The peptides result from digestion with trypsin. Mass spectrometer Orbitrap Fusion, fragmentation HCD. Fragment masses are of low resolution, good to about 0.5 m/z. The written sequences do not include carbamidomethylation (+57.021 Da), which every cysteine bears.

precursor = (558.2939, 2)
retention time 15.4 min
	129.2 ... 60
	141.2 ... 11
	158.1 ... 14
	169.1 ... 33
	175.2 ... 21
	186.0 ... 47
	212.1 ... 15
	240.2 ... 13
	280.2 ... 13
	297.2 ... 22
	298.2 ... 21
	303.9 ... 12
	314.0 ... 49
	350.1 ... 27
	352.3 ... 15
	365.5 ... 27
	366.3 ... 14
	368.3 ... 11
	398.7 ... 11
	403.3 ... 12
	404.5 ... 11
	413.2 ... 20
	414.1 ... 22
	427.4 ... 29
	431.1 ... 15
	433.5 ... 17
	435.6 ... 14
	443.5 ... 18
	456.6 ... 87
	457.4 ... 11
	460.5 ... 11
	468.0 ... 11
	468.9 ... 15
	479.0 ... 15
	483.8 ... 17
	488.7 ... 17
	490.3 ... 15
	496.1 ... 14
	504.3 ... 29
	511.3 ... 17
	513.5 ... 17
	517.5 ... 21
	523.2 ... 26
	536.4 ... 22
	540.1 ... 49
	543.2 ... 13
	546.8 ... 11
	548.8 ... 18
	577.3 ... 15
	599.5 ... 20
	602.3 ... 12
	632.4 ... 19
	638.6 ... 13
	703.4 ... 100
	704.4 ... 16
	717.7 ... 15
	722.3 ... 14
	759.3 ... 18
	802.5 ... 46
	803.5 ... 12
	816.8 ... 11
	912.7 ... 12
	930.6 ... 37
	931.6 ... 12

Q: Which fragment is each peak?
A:
y1: 175.2
y3: 403.3
y4: 504.3
y5: 632.4
y6: 703.4
y6²⁺: 352.3
y7: 802.5
y8: 930.6
b2: 186.0
b3: 314.0
b4: 413.2
b2-NH3: 169.1
b3-NH3: 297.2
a2 or y1-NH3: 158.1
y6 iso1: 704.4
y7 iso1: 803.5
y8 iso1: 931.6

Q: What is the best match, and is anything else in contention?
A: GQQVAQTVER
Estimated probability: 0.99

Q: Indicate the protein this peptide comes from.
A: Apolipoprotein A1/A4/E (TK0001_0848, A0A2N9AJV8), residues 1787 to 1796 (shared; other genes: 1).

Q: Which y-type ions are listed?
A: y1, y3, y4, y5, y6, y7 and y8.

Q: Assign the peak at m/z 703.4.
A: For m/z 703.4, the assignment is y6: the last 6 residues (AQTVER), charge 1+.

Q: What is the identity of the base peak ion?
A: What appears at m/z 703.4 is y6, namely the last 6 residues (AQTVER), charge 1+.